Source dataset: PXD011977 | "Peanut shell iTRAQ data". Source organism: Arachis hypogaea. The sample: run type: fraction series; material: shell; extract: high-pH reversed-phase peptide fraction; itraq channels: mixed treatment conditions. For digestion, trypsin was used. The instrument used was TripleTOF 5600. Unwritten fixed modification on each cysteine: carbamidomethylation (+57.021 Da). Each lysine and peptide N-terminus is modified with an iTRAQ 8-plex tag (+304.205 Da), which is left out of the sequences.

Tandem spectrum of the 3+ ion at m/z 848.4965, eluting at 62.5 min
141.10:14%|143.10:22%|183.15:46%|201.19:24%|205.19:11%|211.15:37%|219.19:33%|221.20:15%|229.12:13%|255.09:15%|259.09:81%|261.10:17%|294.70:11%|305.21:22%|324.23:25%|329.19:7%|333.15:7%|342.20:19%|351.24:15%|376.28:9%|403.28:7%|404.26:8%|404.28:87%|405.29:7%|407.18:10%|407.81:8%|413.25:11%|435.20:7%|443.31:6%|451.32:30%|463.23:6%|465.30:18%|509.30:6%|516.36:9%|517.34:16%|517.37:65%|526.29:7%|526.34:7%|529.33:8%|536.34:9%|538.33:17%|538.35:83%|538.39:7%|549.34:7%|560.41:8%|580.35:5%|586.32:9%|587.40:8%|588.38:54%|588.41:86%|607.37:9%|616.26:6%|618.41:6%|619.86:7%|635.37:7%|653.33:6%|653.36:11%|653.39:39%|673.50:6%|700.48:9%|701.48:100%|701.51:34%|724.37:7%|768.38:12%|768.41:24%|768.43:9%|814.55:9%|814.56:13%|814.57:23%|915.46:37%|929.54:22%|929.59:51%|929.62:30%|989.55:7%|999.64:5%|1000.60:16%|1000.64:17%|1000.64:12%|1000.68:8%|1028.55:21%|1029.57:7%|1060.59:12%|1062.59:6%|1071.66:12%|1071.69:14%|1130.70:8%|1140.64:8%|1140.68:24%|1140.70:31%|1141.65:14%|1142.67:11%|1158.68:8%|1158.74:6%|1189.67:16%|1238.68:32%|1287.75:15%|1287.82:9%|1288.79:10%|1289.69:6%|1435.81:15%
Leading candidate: VIALLDAASFPILFDN(deam)SK (confidence 0.99)
Formula: C105[13C]14H191N25[15N]2O33
Mass error: +6.6 ppm
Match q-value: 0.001
Protein: Allene oxide synthase (Ahy_A03g016596, A0A445E3T0)
Taxon: Arachis hypogaea
Neutral mass: 2542.468 Da
Identified fragments: y1 (451.32) | y2 (538.35) | y3 (653.39) | y4 (768.41) | y5 (915.46) | y6 (1028.55) | y7 (1141.65) | y8 (1238.68) | y8++ (619.86) | b1 (404.28) | b2 (517.37) | b3 (588.41) | b4 (701.48) | b5 (814.57) | b6 (929.59) | b7 (1000.64) | b8 (1071.66) | y3-H2O (635.37) | b9-H2O (1140.70) | b10-H2O (1287.75) | a3 (560.41) | internal-LD (229.12) | internal-PIL (324.23) | internal-LLD (342.20) | internal-PILFD (586.32) | intact tag (305.21)